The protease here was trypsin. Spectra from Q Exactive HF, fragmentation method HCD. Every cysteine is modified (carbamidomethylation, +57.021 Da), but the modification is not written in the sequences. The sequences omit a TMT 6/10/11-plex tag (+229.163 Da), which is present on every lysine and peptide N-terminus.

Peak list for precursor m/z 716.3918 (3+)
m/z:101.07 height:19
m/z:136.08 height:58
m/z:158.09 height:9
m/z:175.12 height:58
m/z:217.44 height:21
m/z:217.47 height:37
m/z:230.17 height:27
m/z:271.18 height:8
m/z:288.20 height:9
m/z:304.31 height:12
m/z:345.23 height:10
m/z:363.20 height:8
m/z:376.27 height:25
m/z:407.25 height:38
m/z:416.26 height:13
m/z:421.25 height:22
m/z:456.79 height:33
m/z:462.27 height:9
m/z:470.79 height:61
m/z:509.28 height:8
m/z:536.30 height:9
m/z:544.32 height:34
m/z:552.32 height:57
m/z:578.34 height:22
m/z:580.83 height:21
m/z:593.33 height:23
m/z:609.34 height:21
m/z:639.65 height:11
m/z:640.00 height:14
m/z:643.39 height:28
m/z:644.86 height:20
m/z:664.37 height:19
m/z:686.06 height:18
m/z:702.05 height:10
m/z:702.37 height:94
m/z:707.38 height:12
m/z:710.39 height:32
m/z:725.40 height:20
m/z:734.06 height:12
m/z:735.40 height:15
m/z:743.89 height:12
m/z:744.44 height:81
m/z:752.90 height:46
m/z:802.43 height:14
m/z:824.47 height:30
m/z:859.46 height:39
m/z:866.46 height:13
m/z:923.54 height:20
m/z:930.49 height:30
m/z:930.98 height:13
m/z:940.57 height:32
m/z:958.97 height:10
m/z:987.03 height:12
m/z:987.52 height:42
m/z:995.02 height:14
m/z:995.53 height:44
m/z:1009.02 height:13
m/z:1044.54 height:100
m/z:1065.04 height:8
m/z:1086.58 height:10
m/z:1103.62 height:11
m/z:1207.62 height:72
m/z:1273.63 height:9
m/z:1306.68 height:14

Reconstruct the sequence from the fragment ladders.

The precursor at m/z 716.3918, charge 3+, has a neutral mass of 2146.154 Da.

In the y series, reading runs from the C-terminus and begins at water plus a proton (19.018):
y1 175.12: +156.10 = R
y2 288.20: +113.08 = L/I
y3 416.26: +128.06 = Q
y4 544.32: +128.06 = Q
y5 643.39: +99.07 = V
y6 744.44: +101.05 = T
y7 859.46: +115.02 = D
y8 930.49: +71.03 = A
y9 987.52: +57.03 = G
y10 1044.54: +57.02 = G
y11 1207.62: +163.08 = Y
y12 1306.68: +99.06 = V
Gap from the last y ion to MH+: 840.48 = a gap that this step does not resolve

The b series goes from the N-terminus, and its starting value is a proton (1.007):
b ion 940.57: +939.56 = a gap that this step does not resolve
b ion 1103.62: +163.05 = Y

The steps fix [gap 840.48]VYGGADTVQQLR, where a mass stands for residues that they leave open. Each L may be isoleucine.

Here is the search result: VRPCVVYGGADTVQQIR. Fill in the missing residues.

- [TMT6plex]-VRPC[Carbamidomethyl]V: calculated 840.484, observed 840.48
The peptide's calculated mass is 2146.152 Da.

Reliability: 0.99
Fragment matches: [(175.12, "y1"), (288.20, "y2"), (416.26, "y3"), (544.32, "y4"), (643.39, "y5"), (744.44, "y6"), (859.46, "y7"), (930.49, "y8"), (987.52, "y9"), (1044.54, "y10"), (1207.62, "y11"), (1306.68, "y12"), (421.25, "b5^2+"), (940.57, "b6"), (470.79, "b6^2+"), (1103.62, "b7"), (552.32, "b7^2+"), (580.83, "b8^2+"), (609.34, "b9^2+"), (644.86, "b10^2+"), (702.37, "b11^2+"), (752.90, "b12^2+"), (802.43, "b13^2+"), (866.46, "b14^2+"), (987.03, "b16^2+"), (158.09, "y1-NH3"), (271.18, "y2-NH3"), (725.40, "b4-NH3"), (363.20, "b4-NH3^2+"), (824.47, "b5-NH3"), (923.54, "b6-NH3"), (462.27, "b6-NH3^2+"), (1086.58, "b7-NH3"), (743.89, "b12-H2O^2+"), (710.39, "prec-H2O^3+"), (101.07, "imm(Q)"), (136.08, "imm(Y)"), (230.17, "intact tag")]